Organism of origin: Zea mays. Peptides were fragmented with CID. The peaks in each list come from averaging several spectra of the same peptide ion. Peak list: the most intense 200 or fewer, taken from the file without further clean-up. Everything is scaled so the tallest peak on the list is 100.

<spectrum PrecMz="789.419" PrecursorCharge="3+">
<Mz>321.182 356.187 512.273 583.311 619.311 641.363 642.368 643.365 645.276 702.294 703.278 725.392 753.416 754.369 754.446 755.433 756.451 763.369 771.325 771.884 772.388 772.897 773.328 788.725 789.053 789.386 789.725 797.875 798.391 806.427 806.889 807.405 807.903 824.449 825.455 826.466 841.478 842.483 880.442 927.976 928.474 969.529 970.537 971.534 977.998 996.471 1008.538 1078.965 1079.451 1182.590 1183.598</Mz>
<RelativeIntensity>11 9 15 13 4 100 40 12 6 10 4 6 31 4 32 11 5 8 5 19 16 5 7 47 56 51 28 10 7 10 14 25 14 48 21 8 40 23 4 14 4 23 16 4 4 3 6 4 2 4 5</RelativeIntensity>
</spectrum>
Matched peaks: y6 at 641.363, b11 at 824.449, y6 iso1 at 642.368, y8 at 841.478, y7 at 754.446, b10 at 753.416, y16++ at 807.405, y9 at 969.529, y8 iso1 at 842.483, b11 iso1 at 825.455, y15++ at 771.884, y9 iso1 at 970.537, y15++ iso1 at 772.388, b7 at 512.273, y16++ iso1 at 807.903, y19++ at 927.976, b8 at 583.311, y6 iso2 at 643.365, y6++ at 321.182, b11-H2O at 806.427, b5 at 356.187, y15-NH3++ at 763.369, b11 iso2 at 826.466, y16-H2O++ at 798.391, b13 at 1008.538, y15++ iso2 at 772.897, prec++ at 1183.598, y19++ iso1 at 928.474, b15 at 1182.590, y9 iso2 at 971.534
Rank 1: GAGAVGVAGLAPSSSSQQSLPAQVAR
Probability correct: 90%
Modifications: none | Matched intensity: 67% | Bonds covered: 11 of 25